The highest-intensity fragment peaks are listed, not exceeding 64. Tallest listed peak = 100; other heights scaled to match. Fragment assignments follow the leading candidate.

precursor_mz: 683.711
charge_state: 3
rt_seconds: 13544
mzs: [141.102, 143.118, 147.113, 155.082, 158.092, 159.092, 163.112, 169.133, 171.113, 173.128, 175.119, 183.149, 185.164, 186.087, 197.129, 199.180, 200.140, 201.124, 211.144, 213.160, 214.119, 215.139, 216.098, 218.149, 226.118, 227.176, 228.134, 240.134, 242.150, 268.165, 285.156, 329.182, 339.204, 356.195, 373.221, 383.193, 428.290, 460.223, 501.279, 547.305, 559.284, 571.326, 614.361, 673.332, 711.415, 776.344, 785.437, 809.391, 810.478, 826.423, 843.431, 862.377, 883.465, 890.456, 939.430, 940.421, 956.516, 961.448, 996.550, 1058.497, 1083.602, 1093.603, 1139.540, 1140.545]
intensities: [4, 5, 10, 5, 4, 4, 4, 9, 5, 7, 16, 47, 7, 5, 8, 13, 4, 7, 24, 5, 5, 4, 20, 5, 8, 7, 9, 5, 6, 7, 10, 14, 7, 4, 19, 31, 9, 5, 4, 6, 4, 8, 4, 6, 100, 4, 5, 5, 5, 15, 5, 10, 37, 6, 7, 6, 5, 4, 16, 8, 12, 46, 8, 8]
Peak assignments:
internal LG-CO 143.118
y1-NH3 158.092
internal LG 171.113
y1 175.119
internal IP-CO 183.149
internal NL-CO 200.140
internal IP 211.144
internal VN 214.119
b2 216.098
internal QP 226.118
internal NL 228.134
internal LQ 242.150
internal GIP 268.165
internal NLG 285.156
b3 329.182
internal PLQ 339.204
y3-NH3 356.195
y3 373.221
internal PLGD 383.193
b4 460.223
y4 501.279
y10 2+ 547.305
y5 614.361
b6 673.332
y6 711.415
y8 883.465
b9 956.516
y9 996.550
y10 1093.603
Assignment: TNLMVNLGIPLGDPLQPTR - confident
Explained intensity: 66% | Bond coverage: 12 of 18 | Residues whose order the peaks leave open: T1-N2, V5-N6, L7-I9, G12-D13, P17-T18

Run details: The sample originates from Homo sapiens. The sample: material: cell line; strain: JHOS4. The protein sample was treated with trypsin for digestion. Fragmentation | HCD.